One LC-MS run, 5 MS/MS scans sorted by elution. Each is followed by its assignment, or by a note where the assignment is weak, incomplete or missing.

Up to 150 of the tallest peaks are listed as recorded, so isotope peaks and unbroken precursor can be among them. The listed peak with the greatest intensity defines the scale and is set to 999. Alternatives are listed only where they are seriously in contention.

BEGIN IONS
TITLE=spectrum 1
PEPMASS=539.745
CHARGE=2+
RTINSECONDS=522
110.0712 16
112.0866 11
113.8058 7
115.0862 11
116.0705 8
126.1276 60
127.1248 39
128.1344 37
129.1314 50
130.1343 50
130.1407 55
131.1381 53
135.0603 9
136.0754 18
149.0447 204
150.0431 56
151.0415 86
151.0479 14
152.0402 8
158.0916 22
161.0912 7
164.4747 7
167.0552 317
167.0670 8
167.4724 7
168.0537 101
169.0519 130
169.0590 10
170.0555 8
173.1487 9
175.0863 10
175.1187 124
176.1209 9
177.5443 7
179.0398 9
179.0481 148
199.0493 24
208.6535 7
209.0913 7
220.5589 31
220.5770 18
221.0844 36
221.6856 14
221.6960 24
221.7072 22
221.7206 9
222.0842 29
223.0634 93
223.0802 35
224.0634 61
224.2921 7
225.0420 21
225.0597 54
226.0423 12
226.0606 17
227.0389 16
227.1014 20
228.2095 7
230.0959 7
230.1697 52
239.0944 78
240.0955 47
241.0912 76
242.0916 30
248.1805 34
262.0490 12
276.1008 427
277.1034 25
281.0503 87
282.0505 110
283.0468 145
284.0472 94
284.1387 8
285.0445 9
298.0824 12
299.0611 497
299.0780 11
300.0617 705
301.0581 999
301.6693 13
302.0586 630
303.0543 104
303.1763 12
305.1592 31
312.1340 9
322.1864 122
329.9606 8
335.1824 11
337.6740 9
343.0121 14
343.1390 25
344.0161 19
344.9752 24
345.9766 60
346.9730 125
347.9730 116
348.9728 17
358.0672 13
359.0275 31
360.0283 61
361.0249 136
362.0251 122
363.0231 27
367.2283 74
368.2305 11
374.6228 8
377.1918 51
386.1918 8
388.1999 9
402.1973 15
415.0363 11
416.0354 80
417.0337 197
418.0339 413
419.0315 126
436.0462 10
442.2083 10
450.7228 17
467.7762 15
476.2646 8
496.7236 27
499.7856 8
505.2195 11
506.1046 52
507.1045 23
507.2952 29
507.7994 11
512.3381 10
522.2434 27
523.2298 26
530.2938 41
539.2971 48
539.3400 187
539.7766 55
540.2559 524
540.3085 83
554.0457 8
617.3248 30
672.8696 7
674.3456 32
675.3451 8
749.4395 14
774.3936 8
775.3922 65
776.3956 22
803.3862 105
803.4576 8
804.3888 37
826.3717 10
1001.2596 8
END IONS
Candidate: [+229.1629]-HYSGEPC[+57.0215], probability 0.75
Assignments: 179.0481 y1, 276.1008 y2, 367.2283 b1, 530.2938 b2, 617.3248 b3, 674.3456 b4, 337.6740 b4++, 803.3862 b5, 402.1973 b5++, 450.7228 b6++, 775.3922 a5, 110.0712 immonium H, 136.0754 immonium Y, 230.1697 intact tag, 126.1276 reporter ion, 127.1248 reporter ion, 128.1344 reporter ion, 129.1314 reporter ion, 130.1343 reporter ion, 130.1407 reporter ion, 131.1381 reporter ion, 277.1034 y2 iso1, 368.2305 b1 iso1, 675.3451 b4 iso1, 776.3956 a5 iso1, 804.3888 b5 iso1

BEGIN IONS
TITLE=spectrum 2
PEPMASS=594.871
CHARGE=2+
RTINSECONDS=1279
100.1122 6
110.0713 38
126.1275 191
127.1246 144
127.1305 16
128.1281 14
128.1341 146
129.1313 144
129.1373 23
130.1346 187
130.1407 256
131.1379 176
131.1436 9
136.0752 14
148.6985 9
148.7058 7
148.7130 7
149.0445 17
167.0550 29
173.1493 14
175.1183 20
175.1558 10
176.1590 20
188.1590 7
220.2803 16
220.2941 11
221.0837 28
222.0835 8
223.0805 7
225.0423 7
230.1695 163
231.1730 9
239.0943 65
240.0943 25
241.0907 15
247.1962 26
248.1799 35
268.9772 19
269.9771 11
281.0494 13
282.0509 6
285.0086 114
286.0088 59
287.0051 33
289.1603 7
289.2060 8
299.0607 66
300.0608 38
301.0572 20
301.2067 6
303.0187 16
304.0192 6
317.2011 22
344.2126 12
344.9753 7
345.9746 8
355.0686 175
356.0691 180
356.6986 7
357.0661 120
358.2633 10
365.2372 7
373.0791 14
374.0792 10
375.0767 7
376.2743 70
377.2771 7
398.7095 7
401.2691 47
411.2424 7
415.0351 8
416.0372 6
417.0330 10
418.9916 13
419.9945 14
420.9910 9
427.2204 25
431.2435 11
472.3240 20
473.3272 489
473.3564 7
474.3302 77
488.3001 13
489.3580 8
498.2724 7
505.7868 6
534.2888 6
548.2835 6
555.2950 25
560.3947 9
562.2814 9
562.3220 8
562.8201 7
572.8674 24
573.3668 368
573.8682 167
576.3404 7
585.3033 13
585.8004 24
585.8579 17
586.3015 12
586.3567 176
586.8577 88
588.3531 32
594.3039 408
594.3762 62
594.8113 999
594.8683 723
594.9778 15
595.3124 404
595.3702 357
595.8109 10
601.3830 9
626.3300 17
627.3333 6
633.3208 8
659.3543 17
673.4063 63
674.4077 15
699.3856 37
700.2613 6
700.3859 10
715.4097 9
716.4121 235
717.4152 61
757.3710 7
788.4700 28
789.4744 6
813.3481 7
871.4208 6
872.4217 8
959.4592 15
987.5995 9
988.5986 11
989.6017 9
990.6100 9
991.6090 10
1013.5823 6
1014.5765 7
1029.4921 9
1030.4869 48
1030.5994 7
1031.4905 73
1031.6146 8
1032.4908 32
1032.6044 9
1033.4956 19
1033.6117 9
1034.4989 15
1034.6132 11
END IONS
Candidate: no peptide assigned

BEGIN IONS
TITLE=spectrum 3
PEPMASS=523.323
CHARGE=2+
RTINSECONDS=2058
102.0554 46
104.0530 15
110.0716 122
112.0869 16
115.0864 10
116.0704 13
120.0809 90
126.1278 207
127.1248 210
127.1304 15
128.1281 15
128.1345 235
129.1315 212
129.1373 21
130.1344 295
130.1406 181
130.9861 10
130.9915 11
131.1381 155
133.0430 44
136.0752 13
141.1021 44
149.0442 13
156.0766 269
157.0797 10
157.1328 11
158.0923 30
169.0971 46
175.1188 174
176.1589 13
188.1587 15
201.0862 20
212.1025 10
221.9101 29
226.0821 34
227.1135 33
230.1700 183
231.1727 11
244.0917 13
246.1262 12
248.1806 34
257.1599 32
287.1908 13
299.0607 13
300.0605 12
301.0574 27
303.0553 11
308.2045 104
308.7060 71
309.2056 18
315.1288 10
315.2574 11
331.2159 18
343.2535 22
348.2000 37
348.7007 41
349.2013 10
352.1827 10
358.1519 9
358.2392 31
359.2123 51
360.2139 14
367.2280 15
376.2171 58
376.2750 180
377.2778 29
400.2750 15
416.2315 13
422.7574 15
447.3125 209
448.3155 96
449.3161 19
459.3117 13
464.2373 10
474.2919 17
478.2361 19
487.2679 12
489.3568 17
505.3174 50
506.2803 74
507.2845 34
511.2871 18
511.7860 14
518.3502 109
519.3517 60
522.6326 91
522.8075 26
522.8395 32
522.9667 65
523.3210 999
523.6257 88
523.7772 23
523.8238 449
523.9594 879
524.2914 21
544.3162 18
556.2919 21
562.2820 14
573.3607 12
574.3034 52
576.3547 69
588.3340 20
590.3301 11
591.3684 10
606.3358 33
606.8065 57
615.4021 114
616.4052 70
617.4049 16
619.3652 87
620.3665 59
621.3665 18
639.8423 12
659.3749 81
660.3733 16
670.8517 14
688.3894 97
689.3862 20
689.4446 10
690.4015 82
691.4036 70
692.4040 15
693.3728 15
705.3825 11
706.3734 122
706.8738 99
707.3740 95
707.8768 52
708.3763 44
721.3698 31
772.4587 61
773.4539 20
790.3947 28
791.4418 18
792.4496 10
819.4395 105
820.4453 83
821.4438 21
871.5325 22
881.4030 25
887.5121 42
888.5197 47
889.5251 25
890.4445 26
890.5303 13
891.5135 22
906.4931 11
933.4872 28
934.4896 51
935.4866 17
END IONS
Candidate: [+229.1629]-GLGMAIVR, probability 0.80
Assignments: 175.1188 y1, 287.1908 b1, 400.2750 b2, 588.3340 b4, 659.3749 b5, 772.4587 b6, 871.5325 b7, 158.0923 y1-NH3, 257.1599 y2-NH3, 523.3210 precursor++, 104.0530 immonium M, 112.0869 immonium R-NH3, 230.1700 intact tag, 126.1278 reporter ion, 127.1248 reporter ion, 127.1304 reporter ion, 128.1281 reporter ion, 128.1345 reporter ion, 129.1315 reporter ion, 129.1373 reporter ion, 130.1344 reporter ion, 130.1406 reporter ion, 131.1381 reporter ion, 231.1727 intact tag iso1, 523.8238 precursor++ iso1, 660.3733 b5 iso1

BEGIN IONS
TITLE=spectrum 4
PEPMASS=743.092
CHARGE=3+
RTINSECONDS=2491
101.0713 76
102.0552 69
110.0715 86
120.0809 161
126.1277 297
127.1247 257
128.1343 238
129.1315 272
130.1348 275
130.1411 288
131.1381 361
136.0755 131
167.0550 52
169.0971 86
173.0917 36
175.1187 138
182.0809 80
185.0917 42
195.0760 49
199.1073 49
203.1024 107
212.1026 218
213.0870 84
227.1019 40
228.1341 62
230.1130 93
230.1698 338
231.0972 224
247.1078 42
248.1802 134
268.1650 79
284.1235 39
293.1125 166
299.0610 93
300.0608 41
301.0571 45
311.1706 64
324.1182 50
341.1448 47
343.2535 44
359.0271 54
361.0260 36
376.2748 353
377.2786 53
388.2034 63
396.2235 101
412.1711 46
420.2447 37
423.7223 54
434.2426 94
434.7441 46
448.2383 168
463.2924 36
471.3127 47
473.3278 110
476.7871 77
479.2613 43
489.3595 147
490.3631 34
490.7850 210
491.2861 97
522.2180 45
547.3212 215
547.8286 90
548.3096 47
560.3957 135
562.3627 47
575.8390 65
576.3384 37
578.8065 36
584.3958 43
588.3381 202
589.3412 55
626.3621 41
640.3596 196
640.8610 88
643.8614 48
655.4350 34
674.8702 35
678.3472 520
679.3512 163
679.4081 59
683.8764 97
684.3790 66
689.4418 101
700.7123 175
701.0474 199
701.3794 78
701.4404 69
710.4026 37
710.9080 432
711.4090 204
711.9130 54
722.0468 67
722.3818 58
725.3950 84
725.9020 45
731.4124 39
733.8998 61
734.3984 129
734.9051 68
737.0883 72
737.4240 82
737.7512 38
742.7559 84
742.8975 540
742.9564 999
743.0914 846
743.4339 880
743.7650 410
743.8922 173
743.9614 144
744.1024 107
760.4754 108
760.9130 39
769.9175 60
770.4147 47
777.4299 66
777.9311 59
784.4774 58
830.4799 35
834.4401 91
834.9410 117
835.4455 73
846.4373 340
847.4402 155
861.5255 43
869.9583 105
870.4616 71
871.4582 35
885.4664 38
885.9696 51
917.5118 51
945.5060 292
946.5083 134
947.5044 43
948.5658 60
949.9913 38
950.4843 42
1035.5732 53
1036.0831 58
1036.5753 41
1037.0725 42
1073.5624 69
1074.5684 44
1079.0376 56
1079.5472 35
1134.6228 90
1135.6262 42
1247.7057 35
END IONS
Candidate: no peptide assigned

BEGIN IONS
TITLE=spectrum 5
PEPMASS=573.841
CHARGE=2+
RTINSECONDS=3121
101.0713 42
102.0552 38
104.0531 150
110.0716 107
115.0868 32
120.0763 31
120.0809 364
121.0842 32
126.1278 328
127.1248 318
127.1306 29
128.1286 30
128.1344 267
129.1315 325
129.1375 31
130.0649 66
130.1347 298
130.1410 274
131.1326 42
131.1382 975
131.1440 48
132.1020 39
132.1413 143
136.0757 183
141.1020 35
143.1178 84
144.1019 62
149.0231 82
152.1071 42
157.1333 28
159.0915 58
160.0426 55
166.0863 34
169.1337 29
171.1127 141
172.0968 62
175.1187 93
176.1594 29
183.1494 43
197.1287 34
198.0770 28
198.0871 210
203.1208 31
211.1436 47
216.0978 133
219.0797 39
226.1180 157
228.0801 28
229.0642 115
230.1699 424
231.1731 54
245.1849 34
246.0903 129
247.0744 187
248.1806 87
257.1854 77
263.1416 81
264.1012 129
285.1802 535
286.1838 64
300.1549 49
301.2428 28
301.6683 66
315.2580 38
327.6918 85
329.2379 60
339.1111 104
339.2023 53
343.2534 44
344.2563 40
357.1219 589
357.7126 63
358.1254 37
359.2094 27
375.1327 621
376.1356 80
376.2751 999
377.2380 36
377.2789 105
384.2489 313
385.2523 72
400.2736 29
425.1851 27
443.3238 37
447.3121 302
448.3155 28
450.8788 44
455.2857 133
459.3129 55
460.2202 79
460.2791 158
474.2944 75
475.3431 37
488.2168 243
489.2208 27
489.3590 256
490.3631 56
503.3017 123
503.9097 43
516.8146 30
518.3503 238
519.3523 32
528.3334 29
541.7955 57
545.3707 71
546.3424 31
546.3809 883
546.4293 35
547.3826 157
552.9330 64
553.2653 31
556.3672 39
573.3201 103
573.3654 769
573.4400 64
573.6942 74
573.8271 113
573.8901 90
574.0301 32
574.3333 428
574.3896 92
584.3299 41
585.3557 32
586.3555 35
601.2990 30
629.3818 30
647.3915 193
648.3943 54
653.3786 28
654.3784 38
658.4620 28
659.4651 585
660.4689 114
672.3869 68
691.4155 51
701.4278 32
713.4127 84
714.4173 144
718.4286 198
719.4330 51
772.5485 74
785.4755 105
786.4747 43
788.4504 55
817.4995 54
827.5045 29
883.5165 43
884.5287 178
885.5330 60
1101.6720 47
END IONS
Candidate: no confident match

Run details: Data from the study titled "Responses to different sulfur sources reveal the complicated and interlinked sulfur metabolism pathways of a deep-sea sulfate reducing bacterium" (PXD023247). Sample origin: Oceanidesulfovibrio marinus. Conditions of this sample: run type: fraction series; strain: CS1; material: cells. Proteolytic enzyme: trypsin. Instrument = Q Exactive Plus; fragmentation = HCD.